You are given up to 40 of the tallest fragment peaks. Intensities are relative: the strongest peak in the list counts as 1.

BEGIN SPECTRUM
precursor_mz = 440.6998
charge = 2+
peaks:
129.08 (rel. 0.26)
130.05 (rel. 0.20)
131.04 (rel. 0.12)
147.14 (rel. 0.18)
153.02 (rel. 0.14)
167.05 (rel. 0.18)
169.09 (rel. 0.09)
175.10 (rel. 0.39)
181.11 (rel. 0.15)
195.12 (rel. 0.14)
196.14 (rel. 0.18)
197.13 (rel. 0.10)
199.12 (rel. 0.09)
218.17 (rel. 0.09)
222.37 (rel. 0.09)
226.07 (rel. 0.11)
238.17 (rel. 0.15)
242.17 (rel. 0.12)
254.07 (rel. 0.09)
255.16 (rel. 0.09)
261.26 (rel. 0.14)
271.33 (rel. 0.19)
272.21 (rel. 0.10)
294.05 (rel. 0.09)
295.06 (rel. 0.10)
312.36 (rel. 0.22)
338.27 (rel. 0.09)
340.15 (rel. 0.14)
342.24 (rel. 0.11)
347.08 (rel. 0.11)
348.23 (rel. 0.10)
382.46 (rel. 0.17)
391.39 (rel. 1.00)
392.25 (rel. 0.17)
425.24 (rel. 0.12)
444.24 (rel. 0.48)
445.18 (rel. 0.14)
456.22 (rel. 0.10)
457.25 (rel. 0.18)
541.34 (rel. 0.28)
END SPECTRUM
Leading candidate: SAT(+79.97)PPATR - moderate; alternatively S(+79.97)ATPPATR - very low
Protein's organism: Mus musculus; Neutral mass: 879.385 Da
Annotation, taking the likeliest candidate: y1 175.10, y3 347.08, y4 444.24, y5 541.34, y5^2 271.33, b3 340.15, b3-H3PO4 242.17, prec-H3PO4^2 391.39, y4 isotope 445.18

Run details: Sampled organism(s): Mus musculus. Which instrument? Orbitrap Fusion Lumos. Fragment m/z values are accurate only to about 0.5.